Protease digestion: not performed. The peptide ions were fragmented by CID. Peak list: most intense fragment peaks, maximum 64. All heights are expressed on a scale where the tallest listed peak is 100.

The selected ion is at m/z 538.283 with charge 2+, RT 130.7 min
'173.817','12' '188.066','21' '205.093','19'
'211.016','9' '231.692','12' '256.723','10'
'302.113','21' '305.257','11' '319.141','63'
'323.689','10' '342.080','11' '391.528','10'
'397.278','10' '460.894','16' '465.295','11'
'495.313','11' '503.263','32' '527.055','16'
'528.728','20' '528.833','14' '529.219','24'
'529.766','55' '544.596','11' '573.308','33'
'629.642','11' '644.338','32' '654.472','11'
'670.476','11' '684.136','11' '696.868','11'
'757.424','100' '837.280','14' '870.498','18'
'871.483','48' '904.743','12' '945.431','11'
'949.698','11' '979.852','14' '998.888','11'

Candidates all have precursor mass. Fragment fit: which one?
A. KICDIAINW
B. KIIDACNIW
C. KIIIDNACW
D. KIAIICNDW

A fits best.

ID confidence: 0.98
Marked peaks: y1 (205.093), y2-NH3 (302.113), y2 (319.141), y4 (503.263), precursor-NH3++ (529.766), b5 (573.308), b6 (644.338), b7 (757.424), b8 (871.483)